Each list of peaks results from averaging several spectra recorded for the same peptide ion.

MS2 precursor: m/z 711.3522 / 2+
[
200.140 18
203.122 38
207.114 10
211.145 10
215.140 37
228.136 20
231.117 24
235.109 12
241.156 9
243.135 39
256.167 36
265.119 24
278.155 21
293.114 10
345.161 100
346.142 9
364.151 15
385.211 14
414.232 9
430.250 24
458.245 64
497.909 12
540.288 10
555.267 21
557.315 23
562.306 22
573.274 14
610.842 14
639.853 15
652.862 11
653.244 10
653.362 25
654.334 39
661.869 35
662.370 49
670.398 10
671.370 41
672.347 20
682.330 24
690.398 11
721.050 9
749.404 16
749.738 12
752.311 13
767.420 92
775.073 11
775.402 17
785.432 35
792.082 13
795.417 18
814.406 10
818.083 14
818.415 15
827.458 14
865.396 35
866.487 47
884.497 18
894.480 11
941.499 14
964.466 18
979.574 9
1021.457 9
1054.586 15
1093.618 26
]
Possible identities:
1. MVNLVIVS[Phospho]HSSR	0.60
2. MVNLVIVSHS[Phospho]SR	0.30
3. MVNLVIVSHSS[Phospho]R	0.10
These differ only in where the modification sits.
Organism: Escherichia coli
Interpreted peaks, assuming the first:
200.14: int NL-CO
203.12: a2
228.14: int NL
231.12: b2
345.16: b3
430.25: a4
458.25: b4
540.29: b5-NH3
555.27: y5-H3PO4
557.32: b5
653.24: y5
654.33: y6-H3PO4
662.37: p-H3PO4 2+
670.40: b6
752.31: y6
767.42: y7-H3PO4
865.40: y7
866.49: y8-H3PO4
964.47: y8
979.57: y9-H3PO4
1093.62: y10-H3PO4

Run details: Species of origin: Escherichia coli. For these spectra the fragmentation method was HCD.